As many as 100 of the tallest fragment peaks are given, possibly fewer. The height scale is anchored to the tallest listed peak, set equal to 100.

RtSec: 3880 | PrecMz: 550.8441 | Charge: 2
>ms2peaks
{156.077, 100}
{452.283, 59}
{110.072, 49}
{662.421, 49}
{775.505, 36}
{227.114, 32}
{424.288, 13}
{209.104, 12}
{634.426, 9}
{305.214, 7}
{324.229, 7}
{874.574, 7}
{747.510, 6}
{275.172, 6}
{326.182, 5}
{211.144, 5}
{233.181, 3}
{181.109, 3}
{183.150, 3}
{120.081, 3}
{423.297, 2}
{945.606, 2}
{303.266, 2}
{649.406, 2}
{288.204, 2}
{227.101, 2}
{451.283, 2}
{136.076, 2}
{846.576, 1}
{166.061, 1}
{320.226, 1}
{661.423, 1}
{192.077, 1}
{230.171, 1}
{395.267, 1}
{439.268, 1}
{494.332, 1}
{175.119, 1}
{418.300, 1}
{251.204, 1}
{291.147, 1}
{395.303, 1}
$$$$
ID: (tmtpro)-FPLLVAH
How sure: 0.95
Calculated mass: 1099.6715 Da
Error: +2.0 ppm
Bonds covered: 5 of 6
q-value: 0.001
Organism: Homo sapiens
Peptide ends: one end was not made by the enzyme
Stretches of unproven order: P2-L3
Ion assignments: 156.077 y1, 452.283 b1, 110.072 imm. H, 662.421 b3, 775.505 b4, 227.114 y2, 424.288 a1, 209.104 y2-18, 634.426 a3, 305.214 whole tag, 324.229 internal PLL, 874.574 b5, 747.510 a4, 326.182 y3, 211.144 internal PL, 183.150 internal PL-28, 120.081 imm. F, 423.297 internal PLLV, 945.606 b6, 649.406 y6, 846.576 a5, 439.268 y4, 494.332 internal PLLVA

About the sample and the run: The sample was sourced from Homo sapiens. Recorded for this sample: material: cells; health: childhood B cell precursor acute lymphoblastic leukemia; extract: soluble protein after heat treatment; fraction: 55. Cleavage enzyme: trypsin. The spectra come from Q Exactive HF, and fragmentation was by HCD.